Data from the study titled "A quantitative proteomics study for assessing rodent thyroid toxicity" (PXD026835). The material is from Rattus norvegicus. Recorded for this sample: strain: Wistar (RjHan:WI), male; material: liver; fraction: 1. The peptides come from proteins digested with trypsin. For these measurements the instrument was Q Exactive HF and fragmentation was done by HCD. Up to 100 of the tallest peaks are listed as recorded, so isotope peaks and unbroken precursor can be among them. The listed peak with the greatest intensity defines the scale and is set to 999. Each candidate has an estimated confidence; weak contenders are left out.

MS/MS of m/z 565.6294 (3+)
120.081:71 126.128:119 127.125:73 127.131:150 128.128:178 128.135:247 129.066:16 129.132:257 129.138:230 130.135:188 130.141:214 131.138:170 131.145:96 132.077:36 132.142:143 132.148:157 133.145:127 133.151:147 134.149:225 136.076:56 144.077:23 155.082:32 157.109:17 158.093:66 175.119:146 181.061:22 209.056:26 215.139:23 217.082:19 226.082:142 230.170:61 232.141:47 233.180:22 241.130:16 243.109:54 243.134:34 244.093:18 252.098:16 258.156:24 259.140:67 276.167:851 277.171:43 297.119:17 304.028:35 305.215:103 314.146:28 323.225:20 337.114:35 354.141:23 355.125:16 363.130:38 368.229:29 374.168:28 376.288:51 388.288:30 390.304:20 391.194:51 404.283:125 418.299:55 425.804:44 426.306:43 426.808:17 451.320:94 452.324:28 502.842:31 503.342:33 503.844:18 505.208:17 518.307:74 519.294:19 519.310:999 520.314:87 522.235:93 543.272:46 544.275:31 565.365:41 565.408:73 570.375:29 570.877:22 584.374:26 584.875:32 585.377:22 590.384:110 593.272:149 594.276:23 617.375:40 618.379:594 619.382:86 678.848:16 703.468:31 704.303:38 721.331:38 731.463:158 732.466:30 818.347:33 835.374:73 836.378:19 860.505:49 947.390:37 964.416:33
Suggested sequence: (+304.21)-VDVLENQAMDTR
Match probability: 99%
Molecular formula: C64[13C]7H120N18[15N]2O25S
Precursor mass error: +2.0 ppm
Bond coverage: 11 of 11
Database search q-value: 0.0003
Neutral mass: 1693.866 Da
Peak identities: 519.310 b2, 276.167 y2, 618.379 b3, 129.132 reporter ion, 128.135 reporter ion, 129.138 reporter ion, 134.149 reporter ion, 130.141 reporter ion, 130.135 reporter ion, 128.128 reporter ion, 131.138 reporter ion, 731.463 b4, 132.148 reporter ion, 127.131 reporter ion, 593.272 y5, 133.151 reporter ion, 175.119 y1, 132.142 reporter ion, 226.082 int. EN-H2O, 133.145 reporter ion, 404.283 b1, 126.128 reporter ion, 590.384 a3, 305.215 cleaved tag, 131.145 reporter ion, 522.235 y4, 520.314 b2 isotope, 619.382 b3 isotope, 835.374 y7, 127.125 reporter ion, 259.140 y2-NH3, 158.093 y1-NH3, 243.109 int. NQ, 391.194 y3, 376.288 a1, 860.505 b5, 277.171 y2 isotope, 721.331 y6, 704.303 y6-NH3, 947.390 y8-NH3, 243.134 int. LE, 964.416 y8, 818.347 y7-NH3, 703.468 a4, 732.466 b4 isotope, 314.146 int. NQA, 374.168 y3-NH3, 258.156 y2-H2O, 215.139 int. LE-CO, 594.276 y5 isotope, 217.082 int. DT, 836.378 y7 isotope, 244.093 int. EN, 157.109 y1-H2O, 505.208 y4-NH3